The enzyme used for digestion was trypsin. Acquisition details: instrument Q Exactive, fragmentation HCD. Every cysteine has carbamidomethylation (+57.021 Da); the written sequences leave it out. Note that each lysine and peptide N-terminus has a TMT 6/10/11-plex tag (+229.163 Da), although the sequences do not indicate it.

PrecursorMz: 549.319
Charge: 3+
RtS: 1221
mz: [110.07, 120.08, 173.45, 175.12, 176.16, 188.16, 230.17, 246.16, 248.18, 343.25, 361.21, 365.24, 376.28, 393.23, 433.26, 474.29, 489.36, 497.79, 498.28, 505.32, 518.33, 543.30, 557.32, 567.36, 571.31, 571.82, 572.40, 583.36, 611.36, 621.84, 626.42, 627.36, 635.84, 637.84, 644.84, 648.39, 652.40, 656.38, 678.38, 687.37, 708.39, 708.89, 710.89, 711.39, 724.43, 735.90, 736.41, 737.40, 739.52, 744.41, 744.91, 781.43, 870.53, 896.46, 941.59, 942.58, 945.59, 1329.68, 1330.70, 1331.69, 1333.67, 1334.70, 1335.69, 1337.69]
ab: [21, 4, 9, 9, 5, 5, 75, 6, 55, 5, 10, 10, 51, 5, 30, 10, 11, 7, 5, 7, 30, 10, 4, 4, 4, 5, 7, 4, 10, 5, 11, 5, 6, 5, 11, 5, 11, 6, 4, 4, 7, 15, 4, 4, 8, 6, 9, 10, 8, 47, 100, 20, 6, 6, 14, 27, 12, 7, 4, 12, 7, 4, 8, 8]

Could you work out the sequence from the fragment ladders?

The 3+ precursor at m/z 549.319 corresponds to a neutral mass of 1644.935 Da.

y series read C-terminus first; origin at water plus a proton (19.018):
y1 376.28: +357.26 = K(+229.16)
y2 505.32: +129.04 = E
y3 652.40: +147.08 = F
y4 781.43: +129.03 = E
y5 896.46: +115.03 = D
Delta (MH+ - last y): 749.48 = a gap, perhaps K(+229.16) + Y, after taking off the terminal +229.16

Result: [gap 749.48]DEFEK, incomplete where a mass is shown.

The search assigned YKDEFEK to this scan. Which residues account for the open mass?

[TMT6plex]-YK[TMT6plex] accounts for the 749.48 gap (calc. 749.484).
Calculated mass 1644.933 Da; observed 1644.935 Da.

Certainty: confident
Fragment assignments:
- 120.08: imm F
- 230.17: tag ion
- 365.24: a1
- 376.28: y1
- 393.23: b1
- 433.26: b3 2+
- 497.79: b4 2+
- 505.32: y2
- 571.31: b5 2+
- 571.82: b5 2+ isotope
- 627.36: y6 2+
- 635.84: b6 2+
- 652.40: y3
- 781.43: y4
- 896.46: y5